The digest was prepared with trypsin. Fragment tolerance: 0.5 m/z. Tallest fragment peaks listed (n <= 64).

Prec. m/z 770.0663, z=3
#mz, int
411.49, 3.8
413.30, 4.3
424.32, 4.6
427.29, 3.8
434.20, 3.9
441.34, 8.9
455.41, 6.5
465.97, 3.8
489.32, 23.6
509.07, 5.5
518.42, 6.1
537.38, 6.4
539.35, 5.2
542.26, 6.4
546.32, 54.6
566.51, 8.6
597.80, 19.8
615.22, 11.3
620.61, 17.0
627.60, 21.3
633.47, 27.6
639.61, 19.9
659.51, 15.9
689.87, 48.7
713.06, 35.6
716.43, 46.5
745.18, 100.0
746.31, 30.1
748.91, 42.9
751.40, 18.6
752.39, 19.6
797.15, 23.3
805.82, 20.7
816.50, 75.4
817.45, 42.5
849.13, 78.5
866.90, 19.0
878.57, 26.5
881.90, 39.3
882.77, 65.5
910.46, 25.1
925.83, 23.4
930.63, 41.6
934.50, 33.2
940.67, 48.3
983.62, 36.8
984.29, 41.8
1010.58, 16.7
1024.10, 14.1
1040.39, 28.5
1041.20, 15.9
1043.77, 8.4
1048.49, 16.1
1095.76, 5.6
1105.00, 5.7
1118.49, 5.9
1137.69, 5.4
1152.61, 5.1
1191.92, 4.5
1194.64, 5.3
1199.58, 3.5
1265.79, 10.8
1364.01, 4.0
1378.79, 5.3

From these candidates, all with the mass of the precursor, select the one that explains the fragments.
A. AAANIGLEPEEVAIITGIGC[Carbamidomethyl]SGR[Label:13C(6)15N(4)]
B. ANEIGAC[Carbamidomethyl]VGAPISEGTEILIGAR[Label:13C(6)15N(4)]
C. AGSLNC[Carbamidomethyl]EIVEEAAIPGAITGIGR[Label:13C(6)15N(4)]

AAANIGLEPEEVAIITGIGC[Carbamidomethyl]SGR[Label:13C(6)15N(4)], listed as A.

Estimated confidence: very strong
Fragment matches:
  413.30 a5
  424.32 b5-NH3
  441.34 b5
  465.97 y9++
  489.32 y4
  539.35 b11-H2O++
  546.32 y5
  597.80 b12++
  633.47 b13++
  659.51 y6
  689.87 b14++
  716.43 y7
  797.15 b16++
  816.50 b17-H2O++
  817.45 y8
  881.90 b18++
  910.46 b19++
  930.63 y9
  934.50 y18++
  1043.77 y10
  1048.49 y20++
  1095.76 b11
  1194.64 b12
  1265.79 b13
  1378.79 b14